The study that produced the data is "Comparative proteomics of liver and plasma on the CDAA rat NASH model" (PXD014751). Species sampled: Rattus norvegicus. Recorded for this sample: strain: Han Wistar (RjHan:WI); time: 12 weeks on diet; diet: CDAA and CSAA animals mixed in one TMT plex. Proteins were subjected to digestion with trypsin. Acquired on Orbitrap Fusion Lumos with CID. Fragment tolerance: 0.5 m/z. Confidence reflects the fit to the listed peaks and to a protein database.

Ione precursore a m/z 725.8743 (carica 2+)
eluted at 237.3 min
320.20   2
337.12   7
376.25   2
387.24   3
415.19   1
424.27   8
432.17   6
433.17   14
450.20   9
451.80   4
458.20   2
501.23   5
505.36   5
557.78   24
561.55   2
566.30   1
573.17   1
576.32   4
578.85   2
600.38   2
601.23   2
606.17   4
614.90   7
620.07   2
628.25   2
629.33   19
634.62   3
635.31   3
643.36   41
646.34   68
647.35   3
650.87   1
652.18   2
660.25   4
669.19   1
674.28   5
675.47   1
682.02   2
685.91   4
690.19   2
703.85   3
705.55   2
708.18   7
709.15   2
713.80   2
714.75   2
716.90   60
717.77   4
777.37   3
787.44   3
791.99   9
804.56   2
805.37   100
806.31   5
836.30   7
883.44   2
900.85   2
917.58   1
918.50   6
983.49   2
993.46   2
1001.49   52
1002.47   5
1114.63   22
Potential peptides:
  [+229.1629]-DIDTMPVLNGF 99%
Monoisotopic mass: 1449.7377 Da
Precursor mass error: -2.5 ppm
Cleavages seen: 5 of 10
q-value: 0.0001
Observed mass: 1449.734 Da
Order not shown by the fragments: D1-I2, D3-T4, P6-V7, N9-F11
Ion assignments:
ion	m/z
b5	805.37
y6	646.34
precursor-H2O 2+	716.90
b7	1001.49
b8	1114.63
y6-NH3	629.33
y4-NH3	433.17
y4	450.20
y3	337.12
y4-H2O	432.17
b4	674.28
b5 M+1	806.31
b7 M+1	1002.47
y6 M+1	647.35
b5-H2O	787.44
y9	993.46
b2	458.20
b4 M+1	675.47